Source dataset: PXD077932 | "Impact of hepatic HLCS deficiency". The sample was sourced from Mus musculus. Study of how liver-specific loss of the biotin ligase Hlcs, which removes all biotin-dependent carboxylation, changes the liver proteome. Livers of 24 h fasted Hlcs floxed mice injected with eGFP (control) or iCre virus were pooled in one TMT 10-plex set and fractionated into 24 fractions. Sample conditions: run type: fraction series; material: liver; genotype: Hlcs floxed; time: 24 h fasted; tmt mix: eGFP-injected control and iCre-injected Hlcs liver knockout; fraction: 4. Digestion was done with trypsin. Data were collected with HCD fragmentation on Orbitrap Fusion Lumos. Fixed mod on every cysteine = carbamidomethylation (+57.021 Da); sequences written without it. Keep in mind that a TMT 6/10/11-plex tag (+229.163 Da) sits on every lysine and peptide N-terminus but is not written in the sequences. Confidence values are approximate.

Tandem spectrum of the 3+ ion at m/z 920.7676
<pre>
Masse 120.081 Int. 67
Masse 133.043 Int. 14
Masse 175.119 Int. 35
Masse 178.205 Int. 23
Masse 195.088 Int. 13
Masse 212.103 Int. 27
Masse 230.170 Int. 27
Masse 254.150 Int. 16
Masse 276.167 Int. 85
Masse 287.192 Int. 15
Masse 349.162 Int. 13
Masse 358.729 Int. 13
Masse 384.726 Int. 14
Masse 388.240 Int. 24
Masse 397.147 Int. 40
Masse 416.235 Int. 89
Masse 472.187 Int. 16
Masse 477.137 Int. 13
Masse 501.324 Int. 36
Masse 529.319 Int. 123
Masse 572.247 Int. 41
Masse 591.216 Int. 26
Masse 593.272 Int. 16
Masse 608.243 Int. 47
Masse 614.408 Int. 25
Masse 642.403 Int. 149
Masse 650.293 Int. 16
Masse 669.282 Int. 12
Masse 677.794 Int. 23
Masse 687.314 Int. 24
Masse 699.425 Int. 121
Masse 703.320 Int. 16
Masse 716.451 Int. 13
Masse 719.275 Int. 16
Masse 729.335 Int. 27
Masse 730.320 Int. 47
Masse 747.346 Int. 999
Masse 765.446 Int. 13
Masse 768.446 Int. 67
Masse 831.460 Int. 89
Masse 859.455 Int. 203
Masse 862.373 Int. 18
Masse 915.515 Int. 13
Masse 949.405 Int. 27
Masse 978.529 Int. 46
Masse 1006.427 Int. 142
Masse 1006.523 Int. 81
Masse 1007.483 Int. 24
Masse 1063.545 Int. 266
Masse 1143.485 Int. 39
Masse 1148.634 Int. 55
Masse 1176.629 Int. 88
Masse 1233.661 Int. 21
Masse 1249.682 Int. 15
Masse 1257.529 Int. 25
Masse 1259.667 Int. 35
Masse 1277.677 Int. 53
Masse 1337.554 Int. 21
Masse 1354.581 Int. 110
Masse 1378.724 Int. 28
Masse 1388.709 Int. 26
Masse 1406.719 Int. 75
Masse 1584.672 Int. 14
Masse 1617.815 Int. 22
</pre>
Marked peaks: imm(F) (120.081); imm(C(cam)) (133.043); y_1 (175.119); int HG (195.088); int PN (212.103); tag ion (230.170); y_2 (276.167); b_1 (287.192); int PNH (349.162); a_2 (388.240); int HGSD (397.147); b_2 (416.235); int PGGME (472.187); a_3 (501.324); b_3 (529.319); y_11(2+) (572.247); y_5 (593.272); int PNHGSD (608.243); a_4 (614.408); b_4 (642.403); y_6 (650.293); y_13-NH3(2+) (669.282); y_13(2+) (677.794); b_5 (699.425); y_7-H2O (729.335); y_7-NH3 (730.320); y_7 (747.346); a_6 (831.460); b_6 (859.455); y_8 (862.373); y_9 (949.405); a_7 (978.529); y_10 (1006.427); b_7 (1006.523); b_17(2+) (1007.483); b_8 (1063.545); y_11 (1143.485); a_9 (1148.634); b_9 (1176.629); a_10 (1249.682); y_12 (1257.529); b_10-H2O (1259.667); b_10 (1277.677); y_13-NH3 (1337.554); y_13 (1354.581); a_11 (1378.724); b_11-H2O (1388.709); b_11 (1406.719); y_15 (1584.672); b_13 (1617.815)
Possible identities: {"GELLGCFGLTEPNHGSDPGGMETR": 0.99}
Modified residues: only the fixed ones
Elemental formula: C113[13C]4H183N32[15N]O40S2
Calculated monoisotopic mass: 2759.2846 Da
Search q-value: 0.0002
Protein's organism: Mus musculus
Measured neutral mass: 2759.281 Da